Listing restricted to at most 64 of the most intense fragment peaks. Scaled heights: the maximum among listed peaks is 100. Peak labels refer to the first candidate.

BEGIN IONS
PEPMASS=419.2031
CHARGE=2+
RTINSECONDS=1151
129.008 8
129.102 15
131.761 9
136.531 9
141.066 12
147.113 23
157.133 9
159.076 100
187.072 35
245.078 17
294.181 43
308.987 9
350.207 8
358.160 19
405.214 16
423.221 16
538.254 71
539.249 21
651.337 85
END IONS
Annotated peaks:
* 129.102 = y1-H2O
* 147.113 = y1
* 159.076 = a2
* 187.072 = b2
* 245.078 = int DE
* 294.181 = y2
* 358.160 = int LDE
* 405.214 = y3-H2O
* 423.221 = y3
* 538.254 = y4
* 651.337 = y5
Match: DALDEFK (almost certain, 99%)
Mods: none; Mass error: +0.1 ppm; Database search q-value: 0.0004; Source protein: GatB/YqeY domain-containing protein (CPZ25_017450, A0A4P9CDS7); Protein positions: 62-68; Organism: Eubacterium maltosivorans; Precursor neutral mass: 836.392 Da; Order taken from the database: D1-A2

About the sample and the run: The biological material was derived from Eubacterium maltosivorans. Cell pellets were sonicated, reduced (DTT), denatured (urea), alkylated (acrylamide), cleaned up by PAC on speedbeads, trypsin-digested overnight; peptides analysed by nanoLC-MS/MS on an Orbitrap Exploris 480. Protease: trypsin. MS instrument: Orbitrap Exploris 480 | fragmentation: HCD.